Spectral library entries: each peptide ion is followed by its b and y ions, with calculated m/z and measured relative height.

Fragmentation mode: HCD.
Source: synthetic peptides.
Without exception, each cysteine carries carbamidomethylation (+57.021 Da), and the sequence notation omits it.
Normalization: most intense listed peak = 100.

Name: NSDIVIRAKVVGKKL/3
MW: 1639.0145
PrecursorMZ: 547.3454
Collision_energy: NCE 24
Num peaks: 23
132.10 22 y1
202.08 41 b2
260.20 19 y2
317.11 21 b3
322.23 5 y6++
386.28 2 y7++
430.19 12 b4
445.31 5 y4
499.29 7 b9++
499.85 7 y9++
529.26 11 b5
544.38 14 y5
548.83 18 b10++
556.39 21 y10++
598.36 3 b11++
605.92 57 y11++
642.35 15 b6
643.45 18 y6
662.46 40 y12++
690.92 32 b13++
719.98 100 y13++
754.97 14 b14++
763.49 32 y14++

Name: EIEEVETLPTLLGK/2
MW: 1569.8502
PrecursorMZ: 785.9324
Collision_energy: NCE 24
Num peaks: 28
147.11 2 y1
204.13 30 y2
243.13 24 b2
317.22 16 y3
372.18 19 b3
430.30 5 y4
486.29 1 y9++
501.22 37 b4
531.35 2 y5
535.83 2 y10++
600.29 21 b5
628.40 100 y6
664.87 6 y12++
721.41 1 y13++
729.33 8 b6
741.49 28 y7
830.38 7 b7
842.53 50 y8
943.46 6 b8
971.58 98 y9
1040.51 1 b9
1070.65 41 y10
1141.56 1 b10
1199.69 20 y11
1254.65 1 b11
1328.73 19 y12
1367.73 1 b12
1424.75 1 b13

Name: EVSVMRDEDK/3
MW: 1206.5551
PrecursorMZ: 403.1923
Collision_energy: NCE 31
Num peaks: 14
147.11 29 y1
229.12 2 b2
262.14 28 y2
331.66 6 y5++
391.18 7 y3
397.18 61 y6++
446.71 25 y7++
490.23 100 y8++
506.21 4 y4
539.76 3 y9++
662.31 5 y5
793.35 26 y6
892.42 2 y7
979.45 2 y8

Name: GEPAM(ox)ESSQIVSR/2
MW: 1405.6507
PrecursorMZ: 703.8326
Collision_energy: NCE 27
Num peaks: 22
175.12 1 y1
187.07 1 b2
262.15 4 y2
284.12 1 b3
355.16 1 b4
361.22 3 y3
474.30 1 y4
502.20 1 b5
526.76 3 y9++
562.27 1 y10++
610.80 100 y11++
631.24 1 b6
689.39 3 y6
718.27 1 b7
776.43 5 y7
905.47 6 y8
933.36 1 b9
1046.45 1 b10
1052.50 5 y9
1123.54 3 y10
1145.51 1 b11
1220.59 3 y11

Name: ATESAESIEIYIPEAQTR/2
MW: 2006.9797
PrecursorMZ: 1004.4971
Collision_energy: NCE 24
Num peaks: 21
173.09 1 b2
175.12 2 y1
276.17 1 y2
389.17 2 b4
460.20 4 b5
475.26 5 y4
589.25 6 b6
676.28 6 b7
701.36 100 y6
789.36 6 b8
814.44 30 y7
918.41 13 b9
977.51 49 y8
1031.49 11 b10
1090.59 23 y9
1194.55 12 b11
1219.63 43 y10
1307.64 7 b12
1332.72 11 y11
1419.75 15 y12
1548.79 8 y13

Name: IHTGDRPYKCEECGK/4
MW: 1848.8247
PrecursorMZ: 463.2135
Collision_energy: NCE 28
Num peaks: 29
147.11 3 y1
204.13 3 y2
251.15 26 b2
340.68 2 b6++
352.20 2 b3
364.16 6 y3
390.84 2 y9+++
391.64 5 y6++
410.20 1 b10+++
442.87 6 y10+++
455.69 1 y7++
470.74 1 b8++
481.21 1 y11+++
493.21 7 y4
500.22 10 y12+++
524.25 3 b5
533.90 100 y13+++
534.78 1 b9++
537.22 5 y8++
568.58 5 b14+++
579.59 60 y14+++
585.75 9 y9++
622.25 6 y5
663.80 2 y10++
721.31 2 y11++
749.82 9 y12++
782.28 7 y6
800.35 7 y13++
910.38 1 y7

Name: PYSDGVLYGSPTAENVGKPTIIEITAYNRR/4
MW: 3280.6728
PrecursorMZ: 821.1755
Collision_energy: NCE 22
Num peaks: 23
175.12 5 y1
261.12 24 b2
348.16 11 b3
463.18 25 b4
520.20 5 b5
615.68 8 y16+++
619.27 55 b6
723.91 16 y12++
732.36 32 b7
748.41 35 y20+++
777.42 23 y21+++
796.43 83 y22+++
816.47 39 y14++
850.78 73 y23+++
888.48 100 y24+++
895.42 20 b8
921.50 8 y25+++
923.02 14 y16++
940.51 23 y26+++
978.85 6 y27+++
1007.86 42 y28+++
1039.47 11 b10
1122.11 7 y20++

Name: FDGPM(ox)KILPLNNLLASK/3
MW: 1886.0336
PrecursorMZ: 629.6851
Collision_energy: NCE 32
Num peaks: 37
147.11 9 y1
234.14 21 y2
263.10 31 b2
305.18 27 y3
320.12 5 b3
323.20 1 y6++
346.66 2 b6++
403.20 11 b7++
418.27 28 y4
459.74 4 b8++
485.29 60 y9++
508.27 7 b9++
531.35 15 y5
541.83 4 y10++
564.21 7 b5
621.83 2 b11++
645.39 20 y6
662.42 2 y12++
678.85 3 b12++
692.31 22 b6
735.39 1 b13++
735.94 1 y13++
759.44 65 y7
784.47 3 y14++
805.39 54 b7
812.98 9 y15++
827.46 1 b15++
870.49 6 y16++
872.52 25 y8
918.48 25 b8
969.57 100 y9
1015.53 1 b9
1082.66 13 y10
1128.61 2 b10
1195.74 5 y11
1242.66 1 b11
1323.84 2 y12